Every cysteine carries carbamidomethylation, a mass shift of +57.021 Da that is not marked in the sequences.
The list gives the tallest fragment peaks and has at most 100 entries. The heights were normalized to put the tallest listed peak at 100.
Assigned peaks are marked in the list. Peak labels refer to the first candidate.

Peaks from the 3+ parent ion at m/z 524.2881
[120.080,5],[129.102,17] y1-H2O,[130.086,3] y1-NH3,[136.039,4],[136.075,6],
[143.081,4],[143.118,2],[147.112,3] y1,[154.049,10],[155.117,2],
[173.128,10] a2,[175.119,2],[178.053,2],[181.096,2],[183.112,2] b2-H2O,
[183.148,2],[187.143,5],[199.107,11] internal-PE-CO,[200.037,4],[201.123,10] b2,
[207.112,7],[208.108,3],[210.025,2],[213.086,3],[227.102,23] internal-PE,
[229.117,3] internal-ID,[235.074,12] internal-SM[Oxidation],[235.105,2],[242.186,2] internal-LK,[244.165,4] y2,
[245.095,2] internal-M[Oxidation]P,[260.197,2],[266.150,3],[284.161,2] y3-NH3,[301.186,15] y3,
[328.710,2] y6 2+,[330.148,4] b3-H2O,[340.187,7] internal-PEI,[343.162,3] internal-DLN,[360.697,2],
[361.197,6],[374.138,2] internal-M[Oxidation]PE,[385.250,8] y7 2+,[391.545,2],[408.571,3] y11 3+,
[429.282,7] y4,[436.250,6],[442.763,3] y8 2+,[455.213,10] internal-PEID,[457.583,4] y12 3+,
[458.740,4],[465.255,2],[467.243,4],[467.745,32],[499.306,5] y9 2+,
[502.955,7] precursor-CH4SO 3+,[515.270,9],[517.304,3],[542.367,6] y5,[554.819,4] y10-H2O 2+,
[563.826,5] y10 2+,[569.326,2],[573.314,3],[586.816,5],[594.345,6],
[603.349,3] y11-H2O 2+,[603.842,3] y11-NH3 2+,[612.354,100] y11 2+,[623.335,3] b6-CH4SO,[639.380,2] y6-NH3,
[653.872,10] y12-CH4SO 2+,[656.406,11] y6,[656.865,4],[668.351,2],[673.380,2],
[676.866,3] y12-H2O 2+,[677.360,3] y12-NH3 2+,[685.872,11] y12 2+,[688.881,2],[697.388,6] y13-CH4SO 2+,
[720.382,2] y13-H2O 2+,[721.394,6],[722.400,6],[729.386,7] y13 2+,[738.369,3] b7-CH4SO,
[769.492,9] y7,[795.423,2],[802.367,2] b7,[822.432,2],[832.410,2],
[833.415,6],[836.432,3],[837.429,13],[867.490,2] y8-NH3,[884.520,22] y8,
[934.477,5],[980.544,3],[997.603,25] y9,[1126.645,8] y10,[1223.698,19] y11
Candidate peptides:
1. ISM[Oxidation]PEIDLNLKGPK (99%)
Elemental formula: C69H119N17O22S
Precursor error: -0.7 ppm
Share of listed intensity explained: 68%
Backbone bonds with an ion: 13 of 13
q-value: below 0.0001
Source protein: AHNAK nucleoprotein (Ahnak, E9Q616)
Taxon: Mus musculus
Precursor neutral mass: 1569.842 Da
Order not shown by the fragments: none

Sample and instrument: Sample source (organism): Mus musculus. Sample details: material: keratinocytes; genotype: Cre-inducible TurboID-MAP3K1 transgenic. Digestion of the proteins employed trypsin. Mass spectrometer Orbitrap Eclipse, fragmentation HCD.